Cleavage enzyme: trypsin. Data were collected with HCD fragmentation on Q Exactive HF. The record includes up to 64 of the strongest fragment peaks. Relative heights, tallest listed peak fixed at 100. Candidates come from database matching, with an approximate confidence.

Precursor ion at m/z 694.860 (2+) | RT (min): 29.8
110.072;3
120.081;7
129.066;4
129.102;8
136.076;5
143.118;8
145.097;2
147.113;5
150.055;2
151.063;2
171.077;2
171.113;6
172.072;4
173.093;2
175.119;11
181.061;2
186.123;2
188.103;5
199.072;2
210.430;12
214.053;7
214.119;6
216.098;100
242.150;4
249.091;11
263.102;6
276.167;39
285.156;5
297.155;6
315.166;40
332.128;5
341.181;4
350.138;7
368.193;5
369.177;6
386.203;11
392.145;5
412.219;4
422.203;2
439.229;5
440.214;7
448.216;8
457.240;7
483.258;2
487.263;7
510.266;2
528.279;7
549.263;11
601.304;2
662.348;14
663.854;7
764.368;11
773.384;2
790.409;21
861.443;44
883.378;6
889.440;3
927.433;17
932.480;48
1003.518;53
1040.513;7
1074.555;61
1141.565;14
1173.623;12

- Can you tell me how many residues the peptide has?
  A total of 14 residues.

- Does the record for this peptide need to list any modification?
  Modifications to report: none.

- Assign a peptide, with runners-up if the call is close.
  - TNVAAAAQLTGDTR [very high, 99%]

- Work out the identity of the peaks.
  * 175.119 = y1
* 276.167 = y2
* 448.216 = y4
* 549.263 = y5
* 662.348 = y6
* 790.409 = y7
* 861.443 = y8
* 932.480 = y9
* 1003.518 = y10
* 1074.555 = y11
* 1173.623 = y12
* 216.098 = b2
* 315.166 = b3
* 386.203 = b4
* 457.240 = b5
* 528.279 = b6
* 773.384 = y7-NH3
* 199.072 = b2-NH3
* 297.155 = b3-H2O
* 368.193 = b4-H2O
* 369.177 = b4-NH3
* 439.229 = b5-H2O
* 440.214 = b5-NH3
* 510.266 = b6-H2O
* 188.103 = a2
* 143.118 = int VA-CO
* 171.113 = int VA
* 186.123 = int NV-CO
* 214.119 = int NV
* 242.150 = int QL
* 285.156 = int NVA

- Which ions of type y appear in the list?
  y1, y2, y4, y5, y6, y7, y8, y9, y10, y11 and y12.

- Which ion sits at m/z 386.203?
  m/z 386.203 = b4; the first 4 residues (TNVA), charge 1+.

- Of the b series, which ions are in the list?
  b2, b3, b4, b5 and b6.